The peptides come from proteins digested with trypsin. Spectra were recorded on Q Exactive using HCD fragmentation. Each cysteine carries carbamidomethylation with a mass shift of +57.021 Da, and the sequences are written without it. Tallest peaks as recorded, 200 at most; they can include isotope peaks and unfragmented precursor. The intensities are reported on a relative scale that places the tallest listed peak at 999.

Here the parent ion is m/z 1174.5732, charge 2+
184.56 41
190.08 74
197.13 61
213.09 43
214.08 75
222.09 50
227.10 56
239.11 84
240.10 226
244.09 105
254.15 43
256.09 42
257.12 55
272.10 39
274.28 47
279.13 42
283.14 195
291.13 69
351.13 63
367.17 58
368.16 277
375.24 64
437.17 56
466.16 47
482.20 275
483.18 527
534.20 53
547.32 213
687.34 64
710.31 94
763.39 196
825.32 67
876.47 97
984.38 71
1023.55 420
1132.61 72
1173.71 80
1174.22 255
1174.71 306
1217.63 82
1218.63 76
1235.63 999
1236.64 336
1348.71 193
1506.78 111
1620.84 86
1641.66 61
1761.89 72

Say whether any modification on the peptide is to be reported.
None.

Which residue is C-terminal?
Arginine, written R.

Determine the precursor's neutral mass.
A neutral mass of 2347.132 Da follows from (m/z − 1.00728) × 2.

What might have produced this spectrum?
QQQDIDNGTLPDFISETASIR
Probability correct: 99%

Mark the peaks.
int(PD): 213.09
b2-H2O: 239.11
b2-NH3: 240.10
int(QD): 244.09
b2: 257.12
b3-H2O: 367.17
b3-NH3: 368.16
y3: 375.24
b4-H2O: 482.20
b4-NH3: 483.18
y5: 547.32
b6-H2O: 710.31
y7: 763.39
y8: 876.47
y9: 1023.55
y11: 1235.63
y11 isotope: 1236.64
y12: 1348.71
y14: 1506.78

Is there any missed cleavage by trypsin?
None were missed.

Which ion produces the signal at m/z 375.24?
mz=375.24; ion=y3; description=the last 3 residues (SIR), charge 1+